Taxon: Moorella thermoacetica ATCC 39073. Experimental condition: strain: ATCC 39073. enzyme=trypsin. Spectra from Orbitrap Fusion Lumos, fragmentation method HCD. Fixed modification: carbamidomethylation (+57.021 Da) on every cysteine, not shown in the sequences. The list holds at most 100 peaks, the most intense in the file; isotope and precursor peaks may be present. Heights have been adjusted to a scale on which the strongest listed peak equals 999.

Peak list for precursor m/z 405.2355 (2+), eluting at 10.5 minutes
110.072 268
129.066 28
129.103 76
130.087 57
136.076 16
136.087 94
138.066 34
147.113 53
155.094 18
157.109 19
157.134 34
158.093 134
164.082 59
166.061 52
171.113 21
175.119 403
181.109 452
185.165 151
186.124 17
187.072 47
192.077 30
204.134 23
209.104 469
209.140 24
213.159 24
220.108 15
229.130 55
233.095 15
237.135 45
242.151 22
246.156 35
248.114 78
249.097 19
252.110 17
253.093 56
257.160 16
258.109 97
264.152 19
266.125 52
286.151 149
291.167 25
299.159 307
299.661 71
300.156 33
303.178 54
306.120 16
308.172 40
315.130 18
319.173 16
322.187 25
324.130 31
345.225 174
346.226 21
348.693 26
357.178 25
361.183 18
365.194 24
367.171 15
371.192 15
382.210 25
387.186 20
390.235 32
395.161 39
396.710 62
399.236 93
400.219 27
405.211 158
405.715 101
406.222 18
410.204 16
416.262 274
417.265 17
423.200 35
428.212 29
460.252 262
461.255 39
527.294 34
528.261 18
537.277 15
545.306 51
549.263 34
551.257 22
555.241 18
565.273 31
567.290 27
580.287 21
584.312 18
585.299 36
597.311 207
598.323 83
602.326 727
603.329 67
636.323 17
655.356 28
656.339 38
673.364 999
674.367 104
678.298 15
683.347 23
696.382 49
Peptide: IVHDAVR
Confidence: 98%
Competing matches: none
Precursor error: +1.1 ppm
Backbone bonds with an ion: 5 of 6
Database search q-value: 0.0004
Order not shown by the fragments: A5-V6
Ions assigned: immonium H = 110.07 | y1-18 = 157.11 | y1-17 = 158.09 | y1 = 175.12 | a2 = 185.17 | b2 = 213.16 | y2-17 = 257.16 | y5(2+) = 299.16 | y5(2+)+i = 299.66 | HDA internal = 324.13 | y3 = 345.23 | y3+i = 346.23 | y6(2+) = 348.69 | VHDA internal = 423.20 | y4 = 460.25 | y4+i = 461.26 | y5-17 = 580.29 | y5 = 597.31 | y6 = 696.38